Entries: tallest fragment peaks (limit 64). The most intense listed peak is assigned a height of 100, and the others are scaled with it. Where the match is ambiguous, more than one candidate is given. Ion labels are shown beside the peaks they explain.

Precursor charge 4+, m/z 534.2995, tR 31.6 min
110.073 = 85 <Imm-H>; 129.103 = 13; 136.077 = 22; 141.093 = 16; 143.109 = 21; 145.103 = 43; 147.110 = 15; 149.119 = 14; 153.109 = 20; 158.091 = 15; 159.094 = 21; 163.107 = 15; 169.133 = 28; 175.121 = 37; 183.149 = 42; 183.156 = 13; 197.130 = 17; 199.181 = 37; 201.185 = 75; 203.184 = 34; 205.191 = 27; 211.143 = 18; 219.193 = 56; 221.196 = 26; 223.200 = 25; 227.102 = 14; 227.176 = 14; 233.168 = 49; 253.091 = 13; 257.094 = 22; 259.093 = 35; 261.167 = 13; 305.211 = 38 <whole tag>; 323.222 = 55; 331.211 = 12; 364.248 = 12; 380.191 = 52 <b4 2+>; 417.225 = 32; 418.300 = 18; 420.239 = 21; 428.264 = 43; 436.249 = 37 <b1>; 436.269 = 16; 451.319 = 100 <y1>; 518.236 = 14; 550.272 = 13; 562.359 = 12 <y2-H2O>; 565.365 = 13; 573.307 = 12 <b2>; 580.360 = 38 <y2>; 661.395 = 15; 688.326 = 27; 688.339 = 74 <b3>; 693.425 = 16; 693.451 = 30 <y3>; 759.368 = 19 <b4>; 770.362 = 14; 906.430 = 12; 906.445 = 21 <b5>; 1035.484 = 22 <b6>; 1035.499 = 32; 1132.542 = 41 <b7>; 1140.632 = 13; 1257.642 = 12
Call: [+304.2054]-MHDAFEPVPILEK[+304.2054]
Certainty: near certain, 99%
Mods: an iTRAQ 8-plex tag on the N-terminus and an iTRAQ 8-plex tag on K13
Calculated mass: 2133.1754 Da
Precursor mass error: -3.0 ppm
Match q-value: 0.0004
Protein match: CNH domain-containing protein (VPS39, A0ABI7YVF3)

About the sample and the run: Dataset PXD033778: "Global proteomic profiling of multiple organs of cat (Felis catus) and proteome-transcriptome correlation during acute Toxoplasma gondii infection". The sample under study is from Felis catus. Sample details: time: 7 days post-infection. Proteins were digested with trypsin. Analysis was carried out on TripleTOF 5600.